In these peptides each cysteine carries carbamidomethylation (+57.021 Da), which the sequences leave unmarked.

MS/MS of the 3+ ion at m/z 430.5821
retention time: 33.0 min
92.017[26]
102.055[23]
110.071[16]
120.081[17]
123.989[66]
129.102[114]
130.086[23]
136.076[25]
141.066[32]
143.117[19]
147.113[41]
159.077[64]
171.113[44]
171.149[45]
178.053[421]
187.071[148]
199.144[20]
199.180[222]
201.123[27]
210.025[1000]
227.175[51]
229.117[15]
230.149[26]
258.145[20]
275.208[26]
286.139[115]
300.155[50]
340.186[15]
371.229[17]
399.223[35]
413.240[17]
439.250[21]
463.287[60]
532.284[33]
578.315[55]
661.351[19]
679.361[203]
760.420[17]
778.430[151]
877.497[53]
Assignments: a2 = 199.180 | y6 = 679.361 | y7 = 778.430 | int GEV = 286.139 | y1-H2O = 129.102 | y4 = 463.287 | y5 = 578.315 | y8 = 877.497 | b2 = 227.175 | int LGE = 300.155 | y1 = 147.113 | int LGEV = 399.223 | y10^2 = 532.284 | y2 = 275.208 | y1-NH3 = 130.086 | immonium E = 102.055 | y8^2 = 439.250 | y6-H2O = 661.351 | b4 = 413.240 | y7-H2O = 760.420 | y6^2 = 340.186
Match: LLGEVVTDSTKK
ID confidence: 0.99
Could also be: none close
Modifications: none
Elemental formula: C56H100N14O20
Monoisotopic mass: 1288.7238 Da
Bond coverage: 8 of 11
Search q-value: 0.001
Measured neutral mass: 1288.724 Da
Residues whose order the peaks leave open: G3-E4, S9-T10

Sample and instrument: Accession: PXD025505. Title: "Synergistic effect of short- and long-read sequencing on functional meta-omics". Experimental condition: organism: human gut metagenome; material: feces; clinical group: healthy; extract: protein fraction from sequential DNA/RNA/protein extraction, in-gel tryptic digest. The peptides come from proteins digested with trypsin. Spectra were acquired on Q Exactive HF.